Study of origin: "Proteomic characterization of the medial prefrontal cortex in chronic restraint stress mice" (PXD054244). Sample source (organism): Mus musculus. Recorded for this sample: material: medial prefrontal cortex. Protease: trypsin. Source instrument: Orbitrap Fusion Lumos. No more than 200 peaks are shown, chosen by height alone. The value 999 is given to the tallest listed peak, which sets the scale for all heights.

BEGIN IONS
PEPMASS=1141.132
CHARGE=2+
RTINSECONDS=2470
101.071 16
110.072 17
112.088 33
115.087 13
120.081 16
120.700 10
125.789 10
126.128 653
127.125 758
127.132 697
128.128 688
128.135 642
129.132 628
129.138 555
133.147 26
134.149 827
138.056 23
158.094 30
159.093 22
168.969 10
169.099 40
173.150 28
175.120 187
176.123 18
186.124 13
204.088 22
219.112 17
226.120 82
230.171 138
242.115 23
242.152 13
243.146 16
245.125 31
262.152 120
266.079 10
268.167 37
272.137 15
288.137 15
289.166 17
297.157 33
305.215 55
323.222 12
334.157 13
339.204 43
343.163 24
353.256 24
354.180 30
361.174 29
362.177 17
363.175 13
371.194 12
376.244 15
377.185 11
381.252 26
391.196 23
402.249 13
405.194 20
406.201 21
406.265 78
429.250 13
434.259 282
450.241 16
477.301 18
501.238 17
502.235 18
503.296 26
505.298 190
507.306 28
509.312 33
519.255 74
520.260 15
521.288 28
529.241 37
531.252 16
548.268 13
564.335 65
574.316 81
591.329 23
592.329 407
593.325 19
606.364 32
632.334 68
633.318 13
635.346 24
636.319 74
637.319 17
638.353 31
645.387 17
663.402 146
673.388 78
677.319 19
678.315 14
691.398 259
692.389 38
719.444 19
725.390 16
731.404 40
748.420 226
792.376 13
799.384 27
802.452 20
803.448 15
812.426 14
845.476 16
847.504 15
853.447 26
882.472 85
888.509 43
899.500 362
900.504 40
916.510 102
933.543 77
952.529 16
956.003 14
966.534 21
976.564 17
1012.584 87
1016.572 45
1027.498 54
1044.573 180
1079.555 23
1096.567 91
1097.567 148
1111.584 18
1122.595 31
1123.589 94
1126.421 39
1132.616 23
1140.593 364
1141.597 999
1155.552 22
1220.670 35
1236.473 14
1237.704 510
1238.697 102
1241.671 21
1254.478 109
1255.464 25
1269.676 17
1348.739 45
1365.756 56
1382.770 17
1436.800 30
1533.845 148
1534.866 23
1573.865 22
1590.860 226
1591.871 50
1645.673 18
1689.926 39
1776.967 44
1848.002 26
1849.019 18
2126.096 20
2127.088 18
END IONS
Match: [TMTpro]-EASVGPAQPQLPAVLQESR
Certainty: 0.99
Mods: a TMTpro tag on the N-terminus
Chemical formula: C93[13C]7H166N26[15N]2O32
Theoretical neutral mass: 2280.2398 Da
Bond coverage: 17 of 18
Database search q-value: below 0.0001
From protein: 2-oxoglutarate dehydrogenase-like, mitochondrial (Ogdhl, E9Q7L0)
Location: 80-98
Precursor neutral mass: 2280.249 Da
Labelled peaks: Q immonium (101.071); R-NH3 immonium (112.088); tag reporter (126.128); tag reporter (127.125); tag reporter (127.132); tag reporter (128.128); tag reporter (128.135); tag reporter (129.132); tag reporter (129.138); tag reporter (133.147); tag reporter (134.149); y1-NH3 (158.094); internal PA (169.099); y1 (175.120); y1 isotope (176.123); internal QP (226.120); internal QL (242.152); y2-NH3 (245.125); y2 (262.152); internal PAV (268.167); internal PAQ (297.157); intact tag (305.215); internal PQL (339.204); internal QPQ (354.180); internal LQE (371.194); internal LPAV (381.252); y3 (391.196); a1 (406.265); b1 (434.259); a2 (477.301); y4-H2O (501.238); y4-NH3 (502.235); b2 (505.298); internal PAVLQ (509.312); y4 (519.255); y4 isotope (520.260); a3 (564.335); b3-H2O (574.316); b3 (592.329); internal PQLPAV (606.364); y5 (632.334); internal PAVLQE (638.353); a4 (663.402); b4-H2O (673.388); b4 (691.398); y6 (731.404); b5 (748.420); y7 (802.452); y7 isotope (803.448); b6 (845.476); y8-NH3 (882.472); a7 (888.509); y8 (899.500); y8 isotope (900.504); b7 (916.510); y9 (1012.584); a8 (1016.572); b8 (1044.573); precursor-NH3++ (1132.616); y11-NH3 (1220.670); y11 (1237.704); y11 isotope (1238.697); b10 (1269.676); y12-NH3 (1348.739); y12 (1365.756); b11 (1382.770); y13 (1436.800); y14 (1533.845); y15 (1590.860); y15 isotope (1591.871); y16 (1689.926); y17 (1776.967); y18 (1848.002); y18 isotope (1849.019)